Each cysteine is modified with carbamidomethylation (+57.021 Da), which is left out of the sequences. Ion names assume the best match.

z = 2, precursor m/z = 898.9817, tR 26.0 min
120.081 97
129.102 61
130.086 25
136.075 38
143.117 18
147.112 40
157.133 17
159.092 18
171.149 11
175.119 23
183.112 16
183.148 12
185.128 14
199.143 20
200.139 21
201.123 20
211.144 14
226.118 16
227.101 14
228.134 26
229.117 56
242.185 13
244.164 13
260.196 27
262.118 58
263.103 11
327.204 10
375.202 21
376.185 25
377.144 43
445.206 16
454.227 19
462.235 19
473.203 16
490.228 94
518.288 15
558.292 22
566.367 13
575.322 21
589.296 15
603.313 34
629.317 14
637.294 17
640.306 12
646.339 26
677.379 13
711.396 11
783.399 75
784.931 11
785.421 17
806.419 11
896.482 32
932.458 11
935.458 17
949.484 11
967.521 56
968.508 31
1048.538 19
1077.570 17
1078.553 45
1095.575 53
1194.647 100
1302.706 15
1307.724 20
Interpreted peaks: 1194.647 y10 | 120.081 imm F | 490.228 b4 | 783.399 y6 | 129.102 y1-H2O | 262.118 internal FN | 229.117 b2 | 967.521 y8 | 1095.575 y9 | 1078.553 y9-NH3 | 377.144 internal DFN | 147.112 y1 | 603.313 b5 | 896.482 y7 | 260.196 y2 | 646.339 y5 | 228.134 internal NI | 376.185 b3 | 130.086 y1-NH3 | 375.202 internal FNI | 200.139 internal NI-CO | 201.123 a2 | 1307.724 y11 | 462.235 a4 | 157.133 internal AI-CO | 1077.570 y9-H2O | 473.203 b4-NH3 | 518.288 y4 | 629.317 y5-NH3 | 185.128 internal AI | 242.185 y2-H2O | 263.103 internal DF | 784.931 y13++ | 711.396 y12++ | 327.204 internal NIV
ID: IDFNIVQAIHQEELK
Conf.: almost certain
Elemental formula: C81H129N21O25; Calculated mass: 1795.9468 Da; Explained intensity: 71%; Cleavages seen: 12 of 14; Precursor neutral mass: 1795.949 Da

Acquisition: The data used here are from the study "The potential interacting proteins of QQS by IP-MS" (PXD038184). The biological source of the sample is Arabidopsis thaliana. The sample: material: anthers; time: flower stage 12-15; extract: immunoprecipitate. The sample was digested using trypsin. How were the spectra acquired? On LTQ, using HCD.